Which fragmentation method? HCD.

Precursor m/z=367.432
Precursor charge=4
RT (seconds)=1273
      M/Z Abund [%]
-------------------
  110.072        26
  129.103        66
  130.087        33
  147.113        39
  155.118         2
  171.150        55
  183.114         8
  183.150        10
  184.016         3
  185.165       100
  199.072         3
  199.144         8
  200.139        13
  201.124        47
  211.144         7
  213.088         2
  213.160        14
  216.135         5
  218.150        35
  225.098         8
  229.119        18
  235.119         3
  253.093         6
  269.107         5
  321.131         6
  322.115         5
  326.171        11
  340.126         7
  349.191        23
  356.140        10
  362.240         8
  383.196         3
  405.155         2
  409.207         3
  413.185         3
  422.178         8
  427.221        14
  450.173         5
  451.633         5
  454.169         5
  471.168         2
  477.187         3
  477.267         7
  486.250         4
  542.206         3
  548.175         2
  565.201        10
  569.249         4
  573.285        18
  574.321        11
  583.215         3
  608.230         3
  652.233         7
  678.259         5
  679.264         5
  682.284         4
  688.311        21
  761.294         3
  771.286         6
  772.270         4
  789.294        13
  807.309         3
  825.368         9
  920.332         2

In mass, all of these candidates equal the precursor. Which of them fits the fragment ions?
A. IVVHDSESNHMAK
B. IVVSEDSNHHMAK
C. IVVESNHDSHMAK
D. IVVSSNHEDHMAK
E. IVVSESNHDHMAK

Candidate C. b and y ion matches: 6 for A, 5 for B, 9 for C, 5 for D and 5 for E.

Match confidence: 0.99
Peak annotations: 185.165 [a2+], 129.103 [y1-H2O+], 171.150 [internal-VV-CO], 201.124 [y2-NH3+], 147.113 [y1+], 218.150 [y2+], 130.087 [y1-NH3+], 110.072 [immonium H], 349.191 [y3+], 688.311 [y6+], 229.119 [internal-VE], 573.285 [y5+], 213.160 [b2+], 200.139 [y2-H2O+], 356.140 [internal-SHM], 825.368 [y7+], 199.144 [internal-VV], 225.098 [internal-SH], 340.126 [internal-HDS], 253.093 [internal-HD], 454.169 [internal-SNHD], 269.107 [internal-HM], 322.115 [internal-HDS-H2O], 486.250 [y4+], 477.187 [internal-HDSH], 413.185 [y7++], 471.168 [internal-DSHM]